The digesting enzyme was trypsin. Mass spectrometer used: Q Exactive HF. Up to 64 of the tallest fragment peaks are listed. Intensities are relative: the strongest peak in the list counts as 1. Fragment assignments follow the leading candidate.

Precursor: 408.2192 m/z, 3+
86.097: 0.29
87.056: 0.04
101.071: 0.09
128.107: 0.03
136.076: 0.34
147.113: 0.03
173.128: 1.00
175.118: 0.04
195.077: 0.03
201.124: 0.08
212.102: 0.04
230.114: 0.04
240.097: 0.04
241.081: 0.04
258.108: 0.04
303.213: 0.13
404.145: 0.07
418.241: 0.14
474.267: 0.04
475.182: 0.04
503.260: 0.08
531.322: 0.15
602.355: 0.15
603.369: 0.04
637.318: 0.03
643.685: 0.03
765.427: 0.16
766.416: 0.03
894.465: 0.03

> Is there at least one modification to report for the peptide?
None.

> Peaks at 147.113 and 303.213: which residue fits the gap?
The distance between the peaks is 156.100, which fits the residue mass of arginine (R), 156.101.

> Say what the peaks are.
147.113 y1, 303.213 y2, 418.241 y3, 531.322 y4, 602.355 y5, 765.427 y6, 894.465 y7, 201.124 b2, 503.260 y8-NH3^2+, 173.128 a2, 230.114 int(QE-CO), 240.097 int(QE-H2O), 258.108 int(QE), 86.097 Imm-L/I, 101.071 Imm-Q, 136.076 Imm-Y

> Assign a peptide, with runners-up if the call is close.
SLQEYALDRK
Reliability: 0.99

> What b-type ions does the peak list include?
b2.

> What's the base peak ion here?
Peak m/z 173.128 -> a2: the first 2 residues (SL), charge 1+, minus CO.